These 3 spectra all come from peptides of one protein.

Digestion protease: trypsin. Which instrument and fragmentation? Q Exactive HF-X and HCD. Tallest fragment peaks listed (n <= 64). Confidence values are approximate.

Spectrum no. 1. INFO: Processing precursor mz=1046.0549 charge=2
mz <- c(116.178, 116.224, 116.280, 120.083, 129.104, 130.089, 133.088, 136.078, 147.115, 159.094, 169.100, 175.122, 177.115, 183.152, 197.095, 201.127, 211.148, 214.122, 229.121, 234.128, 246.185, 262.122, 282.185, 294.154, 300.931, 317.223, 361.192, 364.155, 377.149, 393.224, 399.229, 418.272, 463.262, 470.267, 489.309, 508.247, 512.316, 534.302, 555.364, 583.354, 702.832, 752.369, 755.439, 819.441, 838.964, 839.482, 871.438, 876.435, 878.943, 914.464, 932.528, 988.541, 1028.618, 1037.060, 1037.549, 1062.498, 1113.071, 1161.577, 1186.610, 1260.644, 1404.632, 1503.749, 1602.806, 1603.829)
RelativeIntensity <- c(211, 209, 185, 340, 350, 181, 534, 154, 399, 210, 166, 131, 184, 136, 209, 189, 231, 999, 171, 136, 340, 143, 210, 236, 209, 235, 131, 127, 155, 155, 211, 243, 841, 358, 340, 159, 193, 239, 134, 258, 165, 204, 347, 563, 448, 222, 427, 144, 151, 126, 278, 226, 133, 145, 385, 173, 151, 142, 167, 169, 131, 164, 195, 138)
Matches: {"DIADNYQEALRDVVATAVK": 0.99}
Matched peaks: y1-18 129.104, y1-17 130.089, Imm-Y 136.078, y1 147.115, a2 201.127, b2 229.121, y2 246.185, y3 317.223, y4 418.272, y5 489.309, b12^2 702.832, b13^2 752.369, y15^2 838.964, b16-18^2 878.943, b17-18^2 914.464, y18^2 988.541, precursor-17^2 1037.549, b14 1602.806

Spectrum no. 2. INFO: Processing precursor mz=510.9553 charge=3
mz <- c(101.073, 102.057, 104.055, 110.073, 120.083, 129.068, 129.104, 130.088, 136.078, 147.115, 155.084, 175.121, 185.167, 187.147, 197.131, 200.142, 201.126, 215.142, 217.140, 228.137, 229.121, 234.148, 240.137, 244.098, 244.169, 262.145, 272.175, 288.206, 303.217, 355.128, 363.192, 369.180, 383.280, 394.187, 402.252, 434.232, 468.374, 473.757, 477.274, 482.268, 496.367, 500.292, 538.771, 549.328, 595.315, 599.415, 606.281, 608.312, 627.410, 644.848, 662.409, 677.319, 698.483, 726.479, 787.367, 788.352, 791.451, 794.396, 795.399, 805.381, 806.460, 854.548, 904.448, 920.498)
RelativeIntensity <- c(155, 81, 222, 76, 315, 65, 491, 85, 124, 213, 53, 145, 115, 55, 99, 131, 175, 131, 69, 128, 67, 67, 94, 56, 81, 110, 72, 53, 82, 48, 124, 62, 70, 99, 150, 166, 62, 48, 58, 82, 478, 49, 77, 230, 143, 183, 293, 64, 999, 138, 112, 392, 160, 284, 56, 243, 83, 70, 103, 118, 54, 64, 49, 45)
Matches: {"RILLMVQAGDATDK": 0.99}
Matched peaks: Imm-Q 101.073, Imm-M 104.055, AG internal 129.068, y1-18 129.104, y1-17 130.088, y1 147.115, VQ-28 internal 200.142, VQ internal 228.137, AGD internal 244.098, y2 262.145, y3 363.192, b3 383.280, y8-18^2 394.187, y4 434.232, a4 468.374, b4 496.367, a5 599.415, y6 606.281, b5 627.410, y7 677.319, a6 698.483, b6 726.479, y8-18 787.367, y8-17 788.352, y8 805.381, b7 854.548, y9 904.448

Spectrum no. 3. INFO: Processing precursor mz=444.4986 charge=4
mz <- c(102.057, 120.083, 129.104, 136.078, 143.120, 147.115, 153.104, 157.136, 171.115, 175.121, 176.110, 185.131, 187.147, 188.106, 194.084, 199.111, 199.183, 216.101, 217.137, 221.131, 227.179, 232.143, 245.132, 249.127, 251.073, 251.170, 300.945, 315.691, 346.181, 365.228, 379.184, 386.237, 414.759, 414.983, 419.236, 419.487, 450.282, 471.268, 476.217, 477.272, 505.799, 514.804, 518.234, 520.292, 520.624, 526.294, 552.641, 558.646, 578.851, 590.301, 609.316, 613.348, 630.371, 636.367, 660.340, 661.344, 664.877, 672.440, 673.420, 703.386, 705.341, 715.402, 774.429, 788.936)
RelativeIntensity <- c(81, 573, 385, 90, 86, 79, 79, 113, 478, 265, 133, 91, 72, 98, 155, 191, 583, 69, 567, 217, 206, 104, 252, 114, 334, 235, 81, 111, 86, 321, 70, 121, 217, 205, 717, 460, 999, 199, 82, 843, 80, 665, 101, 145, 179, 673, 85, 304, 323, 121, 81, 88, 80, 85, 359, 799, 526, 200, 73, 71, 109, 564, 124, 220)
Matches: {"TPFTGDKEAVVEAVRR": 0.99}
Matched peaks: Imm-E 102.057, Imm-F 120.083, a2 171.115, y1 175.121, b2 199.111, PF-28 internal 217.137, FT-28 internal 221.131, PF internal 245.132, FT internal 249.127, y4^2 251.170, y5^2 315.691, b3 346.181, y6^2 365.228, y10^3 386.237, y7^2 414.759, y15^4 419.236, y15^4 13C 419.487, y8^2 450.282, y13^3 477.272, y9-18^2 505.799, y9^2 514.804, PFTGD internal 518.234, y14^3 526.294, y15^3 558.646, y10^2 578.851, y5-17 613.348, y5 630.371, y11^2 636.367, y12^2 664.877, y13^2 715.402, y14^2 788.936

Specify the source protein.
6-phosphogluconate dehydrogenase, decarboxylating (gndA, A0A1D2LDY5, Brochothrix thermosphacta).

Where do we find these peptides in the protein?
RILLMVQAGDATDK (69-82), TPFTGDKEAVVEAVRR (310-325), DIADNYQEALRDVVATAVK (397-415).

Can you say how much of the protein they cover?
A total of 49 of 471 residues (10%).